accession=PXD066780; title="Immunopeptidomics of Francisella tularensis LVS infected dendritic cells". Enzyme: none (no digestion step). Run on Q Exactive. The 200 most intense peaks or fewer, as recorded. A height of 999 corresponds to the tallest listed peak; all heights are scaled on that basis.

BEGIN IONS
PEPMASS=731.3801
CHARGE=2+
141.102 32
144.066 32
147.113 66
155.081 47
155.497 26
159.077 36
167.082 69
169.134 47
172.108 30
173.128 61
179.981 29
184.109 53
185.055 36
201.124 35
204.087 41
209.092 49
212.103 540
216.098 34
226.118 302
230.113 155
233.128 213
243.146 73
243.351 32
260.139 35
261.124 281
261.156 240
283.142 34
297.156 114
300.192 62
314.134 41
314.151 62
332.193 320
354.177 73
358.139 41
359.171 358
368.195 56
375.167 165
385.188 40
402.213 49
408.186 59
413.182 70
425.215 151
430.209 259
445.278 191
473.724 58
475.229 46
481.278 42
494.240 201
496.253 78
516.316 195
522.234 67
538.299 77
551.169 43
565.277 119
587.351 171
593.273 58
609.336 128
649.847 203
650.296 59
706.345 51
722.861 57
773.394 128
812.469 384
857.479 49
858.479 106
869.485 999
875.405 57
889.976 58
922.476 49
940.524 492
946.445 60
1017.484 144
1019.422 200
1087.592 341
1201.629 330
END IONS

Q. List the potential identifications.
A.
- YPNFAGPQAALANK 0.99

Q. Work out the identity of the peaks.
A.
m/z 147.11: y1
m/z 155.08: int(GP)
m/z 184.11: int(PN-28)
m/z 212.10: int(PN)
m/z 226.12: int(PQ)
m/z 233.13: a2
m/z 243.15: y2-18
m/z 261.12: b2
m/z 261.16: y2
m/z 283.14: int(GPQ)
m/z 297.16: int(PQA)
m/z 332.19: y3
m/z 354.18: int(AGPQ)
m/z 358.14: b3-17
m/z 359.17: int(PNF)
m/z 368.20: int(PQAA)
m/z 375.17: b3
m/z 430.21: int(PNFA)
m/z 445.28: y4
m/z 481.28: int(PQAAL)
m/z 494.24: a4
m/z 516.32: y5
m/z 522.23: b4
m/z 565.28: a5
m/z 587.35: y6
m/z 593.27: b5
m/z 649.85: y13(2+)
m/z 650.30: b6
m/z 722.86: prec-17(2+)
m/z 812.47: y8
m/z 869.49: y9
m/z 875.41: b8
m/z 940.52: y10
m/z 946.45: b9
m/z 1017.48: b10
m/z 1087.59: y11
m/z 1201.63: y12

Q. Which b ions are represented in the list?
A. b2, b3, b4, b5, b6, b8, b9 and b10.

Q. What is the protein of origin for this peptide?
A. Eukaryotic translation initiation factor 2A (Eif2a, Q8BJW6, Mus musculus), residues 203 to 216.

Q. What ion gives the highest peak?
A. m/z 869.485 = y9; the last 9 residues (GPQAALANK), charge 1+.

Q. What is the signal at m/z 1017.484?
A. It is b10 at m/z 1017.484: the first 10 residues (YPNFAGPQAA), charge 1+.